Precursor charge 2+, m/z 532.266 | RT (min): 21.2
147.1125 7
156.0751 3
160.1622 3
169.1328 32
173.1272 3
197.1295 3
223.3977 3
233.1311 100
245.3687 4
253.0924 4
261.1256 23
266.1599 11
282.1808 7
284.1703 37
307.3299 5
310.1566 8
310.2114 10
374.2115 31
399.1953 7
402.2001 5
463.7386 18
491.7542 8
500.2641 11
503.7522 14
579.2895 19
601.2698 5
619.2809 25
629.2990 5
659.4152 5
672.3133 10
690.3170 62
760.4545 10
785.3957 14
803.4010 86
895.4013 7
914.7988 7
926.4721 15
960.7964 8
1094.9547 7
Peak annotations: y1 (147.1125) | y2 (284.1703) | y3 (399.1953) | y5 (619.2809) | y6 (690.3170) | y7 (803.4010) | y7^2 (402.2001) | b2 (261.1256) | b3 (374.2115) | y2-H2O (266.1599) | y5-H2O (601.2698) | y6-H2O (672.3133) | y7-H2O (785.3957) | b2-CH4SO (197.1295) | b3-CH4SO (310.2114) | a2 (233.1311) | parent-CH4SO^2 (500.2641) | internal DH (253.0924)
Matches:
1) M(ox)ILAGYDHK (confident)
Intensity explained: 70% | Cleavages seen: 6 of 8 | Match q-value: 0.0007 | Neutral mass: 1062.517 Da | Order not fixed by the main ion series: M1-I2, G5-Y6

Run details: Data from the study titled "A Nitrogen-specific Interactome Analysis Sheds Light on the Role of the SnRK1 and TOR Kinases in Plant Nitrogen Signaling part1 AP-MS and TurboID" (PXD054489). The biological material was derived from Arabidopsis thaliana. AP-MS: IgG magnetic bead purification of GSrhino baits, on-bead Trypsin/Lys-C digest. PL-MS: TurboID biotinylation, streptavidin enrichment under denaturing conditions, on-bead digest plus acid elution. Nano-LC on 50 cm µPAC C18 column, Q Exactive DDA top5, positive mode. The sample: strain: PSB-D cell culture; material: cell suspension culture cells. Peptides were produced with trypsin as the protease. The instrument was Q Exactive.